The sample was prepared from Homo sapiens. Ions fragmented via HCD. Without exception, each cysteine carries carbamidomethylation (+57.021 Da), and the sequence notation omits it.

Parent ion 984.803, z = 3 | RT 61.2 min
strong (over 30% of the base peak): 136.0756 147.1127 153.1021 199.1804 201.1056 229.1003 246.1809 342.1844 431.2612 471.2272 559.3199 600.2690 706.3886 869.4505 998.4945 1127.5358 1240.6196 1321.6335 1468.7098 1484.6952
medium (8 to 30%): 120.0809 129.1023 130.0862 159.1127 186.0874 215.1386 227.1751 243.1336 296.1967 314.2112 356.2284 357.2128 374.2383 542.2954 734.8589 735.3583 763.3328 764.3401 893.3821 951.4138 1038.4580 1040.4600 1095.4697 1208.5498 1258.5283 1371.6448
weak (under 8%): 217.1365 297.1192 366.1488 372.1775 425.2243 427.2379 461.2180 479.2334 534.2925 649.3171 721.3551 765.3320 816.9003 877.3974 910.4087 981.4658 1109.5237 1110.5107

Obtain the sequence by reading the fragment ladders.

The precursor has m/z 984.803 and charge 3+, which gives a neutral mass of 2951.387 Da.

y ions, from the C-terminus, starting at water plus a proton (19.018):
y1 147.1127: +128.0949 = K
y2 246.1809: +99.0682 = V
y3 374.2383: +128.0574 = Q
y4 431.2612: +57.0229 = G
y5 559.3199: +128.0587 = Q
y6 706.3886: +147.0687 = F
y7 869.4505: +163.0619 = Y
y8 998.4945: +129.0440 = E
y9 1127.5358: +129.0413 = E
y10 1240.6196: +113.0838 = L/I
y12 1468.7098: +228.0902 = maybe M + P, or N + N; order not shown
Spacing between the final y ion and MH+: 1483.68 = residues left unassigned

b series, N-terminal end first, starting from the mass of a proton (1.007):
b2 227.1751: +226.1678 = perhaps L/I + L/I
b ion 721.3551: +494.1800 = residues left unassigned
b ion 951.4138: +230.0587 = perhaps D + D
b ion 1208.5498: +257.1360 = maybe A + W, or E + K, or R + T; order not shown
b ion 1321.6335: +113.0837 = L/I
b ion 1484.6952: +163.0617 = Y

That gives {226.1678}{494.1800}{230.0587}{257.1360}LY{228.0902}LEEYFQGQVK; these steps do not settle the rest. Each L may be isoleucine.

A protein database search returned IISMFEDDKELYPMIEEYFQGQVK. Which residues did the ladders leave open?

The gap of 226.1678 is II, calculated 226.168.
The gap of 494.1800 is SMFE, calculated 494.184.
The gap of 230.0587 is DD, calculated 230.054.
The gap of 257.1360 is KE, calculated 257.138.
The gap of 228.0902 is PM, calculated 228.093.
The peptide's calculated mass is 2951.397 Da.

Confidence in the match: 99%
Assignments: 120.0809 = imm(F), 129.1023 = y1-H2O, 130.0862 = y1-NH3, 136.0756 = imm(Y), 147.1127 = y1, 186.0874 = int(QG), 199.1804 = a2, 201.1056 = int(PM-CO), 215.1386 = int(EL-CO), 227.1751 = b2, 229.1003 = int(PM), 243.1336 = int(EL), 246.1809 = y2, 296.1967 = b3-H2O, 342.1844 = int(PMI), 356.2284 = y3-H2O, 357.2128 = y3-NH3, 366.1488 = int(SMF), 372.1775 = int(IEE), 374.2383 = y3, 427.2379 = b4-H2O, 431.2612 = y4, 471.2272 = int(PMIE), 479.2334 = int(ISMF), 534.2925 = int(KELY), 542.2954 = y5-NH3, 559.3199 = y5, 600.2690 = int(PMIEE), 706.3886 = y6, 721.3551 = b6, 734.8589 = y12++, 735.3583 = y12++ isotope, 763.3328 = int(PMIEEY), 869.4505 = y7, 951.4138 = b8, 981.4658 = y8-NH3, 998.4945 = y8, 1109.5237 = y9-H2O, 1110.5107 = y9-NH3, 1127.5358 = y9, 1208.5498 = b10, 1240.6196 = y10, 1321.6335 = b11, 1468.7098 = y12, 1484.6952 = b12